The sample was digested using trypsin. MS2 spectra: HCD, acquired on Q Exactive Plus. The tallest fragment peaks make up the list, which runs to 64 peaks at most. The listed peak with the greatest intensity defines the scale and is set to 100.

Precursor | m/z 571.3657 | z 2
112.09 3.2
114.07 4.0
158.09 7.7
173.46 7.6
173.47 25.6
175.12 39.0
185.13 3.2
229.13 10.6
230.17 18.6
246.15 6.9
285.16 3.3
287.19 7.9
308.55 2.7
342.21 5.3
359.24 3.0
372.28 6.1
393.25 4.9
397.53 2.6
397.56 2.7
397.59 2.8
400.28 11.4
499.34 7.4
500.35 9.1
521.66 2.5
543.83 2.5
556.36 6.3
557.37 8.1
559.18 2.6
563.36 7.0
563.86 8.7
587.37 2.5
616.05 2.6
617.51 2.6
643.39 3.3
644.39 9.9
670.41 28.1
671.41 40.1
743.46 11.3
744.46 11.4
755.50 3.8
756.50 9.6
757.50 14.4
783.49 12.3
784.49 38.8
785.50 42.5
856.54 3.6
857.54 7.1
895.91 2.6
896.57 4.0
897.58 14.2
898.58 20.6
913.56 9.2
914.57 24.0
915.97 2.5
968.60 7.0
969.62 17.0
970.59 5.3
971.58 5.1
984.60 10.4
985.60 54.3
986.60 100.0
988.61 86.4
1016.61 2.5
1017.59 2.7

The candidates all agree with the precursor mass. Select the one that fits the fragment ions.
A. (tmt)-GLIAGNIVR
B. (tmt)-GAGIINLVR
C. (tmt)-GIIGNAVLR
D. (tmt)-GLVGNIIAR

Option: D; peptide: (tmt)-GLVGNIIAR. Per candidate, the matched b and y ions number 3 for A, 3 for B, 3 for C and 11 for D.

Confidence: very high, 99%
Fragment ions: 175.12 y1, 670.41 b5, 230.17 intact tag, 783.49 b6, 400.28 b2, 229.13 y2-NH3, 287.19 b1, 158.09 y1-NH3, 499.34 b3, 246.15 y2, 556.36 b4, 372.28 a2, 342.21 y3-NH3, 896.57 b7, 755.50 a6, 643.39 y6, 112.09 imm. R-NH3, 359.24 y3